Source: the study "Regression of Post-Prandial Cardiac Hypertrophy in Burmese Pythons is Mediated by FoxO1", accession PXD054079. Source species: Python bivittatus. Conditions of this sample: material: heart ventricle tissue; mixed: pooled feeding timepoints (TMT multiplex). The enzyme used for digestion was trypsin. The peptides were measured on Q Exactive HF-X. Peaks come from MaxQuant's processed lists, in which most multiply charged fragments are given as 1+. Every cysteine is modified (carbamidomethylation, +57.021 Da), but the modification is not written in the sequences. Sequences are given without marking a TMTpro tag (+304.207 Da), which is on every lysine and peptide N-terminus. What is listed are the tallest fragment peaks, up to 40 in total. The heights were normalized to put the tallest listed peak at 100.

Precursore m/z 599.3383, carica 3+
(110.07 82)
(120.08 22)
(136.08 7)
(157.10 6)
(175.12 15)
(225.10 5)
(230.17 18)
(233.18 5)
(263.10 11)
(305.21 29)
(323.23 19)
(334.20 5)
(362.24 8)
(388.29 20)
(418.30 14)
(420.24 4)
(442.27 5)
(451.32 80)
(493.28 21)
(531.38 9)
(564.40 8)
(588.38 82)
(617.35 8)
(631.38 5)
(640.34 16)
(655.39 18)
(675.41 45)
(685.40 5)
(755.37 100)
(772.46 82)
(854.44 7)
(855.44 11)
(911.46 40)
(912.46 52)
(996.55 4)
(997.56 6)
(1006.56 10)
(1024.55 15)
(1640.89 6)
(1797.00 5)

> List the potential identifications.
GMFDVGLPSHK [firm, 99%]

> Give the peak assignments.
H immonium (110.07), F immonium (120.08), internal-VG (157.10), internal-SH (225.10), internal-FD (263.10), whole tag (305.21), b1 (362.24), y1 (451.32), b2 (493.28), y2 (588.38), b3 (640.34), y3 (675.41), b4 (755.37), y4 (772.46), b5 (854.44), b6 (911.46), a7 (996.55), b7 (1024.55)